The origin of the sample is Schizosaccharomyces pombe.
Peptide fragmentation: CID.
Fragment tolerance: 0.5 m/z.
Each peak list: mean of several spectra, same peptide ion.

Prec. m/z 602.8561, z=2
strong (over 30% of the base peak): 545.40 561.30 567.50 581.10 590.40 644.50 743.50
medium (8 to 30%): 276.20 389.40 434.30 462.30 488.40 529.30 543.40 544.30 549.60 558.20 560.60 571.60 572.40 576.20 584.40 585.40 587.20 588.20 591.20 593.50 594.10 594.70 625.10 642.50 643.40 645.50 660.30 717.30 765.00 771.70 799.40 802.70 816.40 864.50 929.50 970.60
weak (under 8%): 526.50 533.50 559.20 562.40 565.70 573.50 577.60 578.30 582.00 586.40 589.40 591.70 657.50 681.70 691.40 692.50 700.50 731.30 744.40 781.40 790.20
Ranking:
  FSNLVVGVITR 0.99
Formula: C55H93N15O15
Share of listed intensity explained: 51%
Bond coverage: 7 of 10
Taxon: Schizosaccharomyces pombe
Matched peaks: {"y6": 644.50, "y5": 545.40, "y7": 743.50, "b5": 561.30, "b6": 660.30, "parent-H2O(2+)": 594.10, "b5-NH3": 544.30, "y3": 389.40, "b6-NH3": 643.40, "b4": 462.30, "y4": 488.40, "b5-H2O": 543.40, "b8": 816.40, "y2": 276.20, "b9": 929.50, "a4": 434.30, "b8-NH3": 799.40, "y6 isotope": 645.50, "y9": 970.60, "b6-H2O": 642.50, "b7": 717.30, "b7-NH3": 700.50, "y7 isotope": 744.40, "b5 isotope": 562.40}